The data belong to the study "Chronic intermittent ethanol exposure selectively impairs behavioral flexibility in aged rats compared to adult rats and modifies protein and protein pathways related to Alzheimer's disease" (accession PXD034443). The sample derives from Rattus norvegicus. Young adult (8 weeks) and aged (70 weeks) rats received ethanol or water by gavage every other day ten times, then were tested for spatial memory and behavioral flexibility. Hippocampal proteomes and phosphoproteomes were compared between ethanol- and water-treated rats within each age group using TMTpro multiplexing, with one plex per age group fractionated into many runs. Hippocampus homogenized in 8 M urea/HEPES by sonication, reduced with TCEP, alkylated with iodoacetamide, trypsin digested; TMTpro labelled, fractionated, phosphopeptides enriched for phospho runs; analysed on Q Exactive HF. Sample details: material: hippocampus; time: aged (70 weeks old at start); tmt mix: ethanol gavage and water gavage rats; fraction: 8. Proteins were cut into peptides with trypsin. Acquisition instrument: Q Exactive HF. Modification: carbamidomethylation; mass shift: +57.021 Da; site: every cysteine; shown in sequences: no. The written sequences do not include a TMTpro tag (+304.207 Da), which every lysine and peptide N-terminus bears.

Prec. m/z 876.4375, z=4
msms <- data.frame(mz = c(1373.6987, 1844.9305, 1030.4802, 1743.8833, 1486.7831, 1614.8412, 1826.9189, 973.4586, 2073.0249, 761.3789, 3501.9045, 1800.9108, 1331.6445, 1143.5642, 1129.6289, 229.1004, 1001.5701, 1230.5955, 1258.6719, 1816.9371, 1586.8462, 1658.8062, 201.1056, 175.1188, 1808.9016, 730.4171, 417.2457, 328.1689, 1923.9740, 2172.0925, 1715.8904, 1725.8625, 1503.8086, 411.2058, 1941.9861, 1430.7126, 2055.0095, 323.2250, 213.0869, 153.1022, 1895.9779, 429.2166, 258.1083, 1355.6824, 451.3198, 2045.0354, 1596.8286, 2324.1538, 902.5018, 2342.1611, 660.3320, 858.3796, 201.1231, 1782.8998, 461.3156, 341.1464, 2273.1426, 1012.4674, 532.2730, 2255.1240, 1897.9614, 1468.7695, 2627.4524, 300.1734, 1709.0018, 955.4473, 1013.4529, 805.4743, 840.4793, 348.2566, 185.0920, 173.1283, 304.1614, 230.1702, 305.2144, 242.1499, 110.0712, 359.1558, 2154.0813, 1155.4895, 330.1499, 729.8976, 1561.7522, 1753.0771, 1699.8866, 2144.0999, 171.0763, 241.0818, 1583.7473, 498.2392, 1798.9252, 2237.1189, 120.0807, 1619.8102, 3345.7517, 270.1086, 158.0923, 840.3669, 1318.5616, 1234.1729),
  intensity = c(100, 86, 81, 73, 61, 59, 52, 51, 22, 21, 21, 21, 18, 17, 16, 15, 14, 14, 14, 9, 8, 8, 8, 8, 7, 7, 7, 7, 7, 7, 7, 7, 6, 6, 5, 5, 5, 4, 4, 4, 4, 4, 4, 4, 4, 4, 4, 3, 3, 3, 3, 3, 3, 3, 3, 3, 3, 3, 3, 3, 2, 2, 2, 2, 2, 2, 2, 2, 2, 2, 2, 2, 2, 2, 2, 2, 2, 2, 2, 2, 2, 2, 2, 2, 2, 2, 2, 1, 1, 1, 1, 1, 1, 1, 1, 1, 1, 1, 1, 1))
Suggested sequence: RPGDTAVQEDLQETPMVTSLGPDTQDLER
Match probability: 99%
Chemical formula: C140[13C]7H241N39[15N]2O55S
Precursor mass error: -0.3 ppm
Cleavages seen: 24 of 28
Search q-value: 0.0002
From protein: Pre-B-cell leukemia transcription factor-interacting protein 1 (Pbxip1, A2VD12)
Taxon: Rattus norvegicus
Observed mass: 3501.721 Da
Residues whose order the peaks leave open: P2-D4, T5-A6, P22-D23
Assigned peaks:
- 158.0923: y(1)-NH3
- 173.1283: internal-VT-CO
- 175.1188: y(1)
- 185.0920: internal-PD-CO
- 201.1056: internal-PM-CO
- 201.1231: internal-VT
- 213.0869: internal-PD
- 229.1004: internal-PM
- 242.1499: internal-LQ
- 258.1083: internal-QE
- 270.1086: internal-PGD
- 304.1614: y(2)
- 305.2144: intact tag
- 328.1689: internal-PMV
- 330.1499: internal-TPM
- 341.1464: internal-QET-H2O
- 359.1558: internal-QET
- 417.2457: y(3)
- 429.2166: internal-TPMV
- 461.3156: b(1)
- 532.2730: y(4)
- 660.3320: y(5)
- 730.4171: b(4)
- 761.3789: y(6)
- 902.5018: b(6)
- 955.4473: y(8)-H2O
- 973.4586: y(8)
- 1001.5701: b(7)
- 1012.4674: y(9)-H2O
- 1013.4529: y(9)-NH3
- 1030.4802: y(9)
- 1129.6289: b(8)
- 1143.5642: y(10)
- 1230.5955: y(11)
- 1258.6719: b(9)
- 1331.6445: y(12)
- 1355.6824: b(10)-H2O
- 1373.6987: b(10)
- 1430.7126: y(13)
- 1468.7695: b(11)-H2O
- 1486.7831: b(11)
- 1561.7522: y(14)
- 1586.8462: a(12)
- 1596.8286: b(12)-H2O
- 1614.8412: b(12)
- 1658.8062: y(15)
- 1715.8904: a(13)
- 1725.8625: b(13)-H2O
- 1743.8833: b(13)
- 1816.9371: a(14)
- 1826.9189: b(14)-H2O
- 1844.9305: b(14)
- 1923.9740: b(15)-H2O
- 1941.9861: b(15)
- 2045.0354: a(16)
- 2055.0095: b(16)-H2O
- 2073.0249: b(16)
- 2144.0999: a(17)
- 2154.0813: b(17)-H2O
- 2172.0925: b(17)
- 2255.1240: b(18)-H2O
- 2273.1426: b(18)
- 2342.1611: b(19)-H2O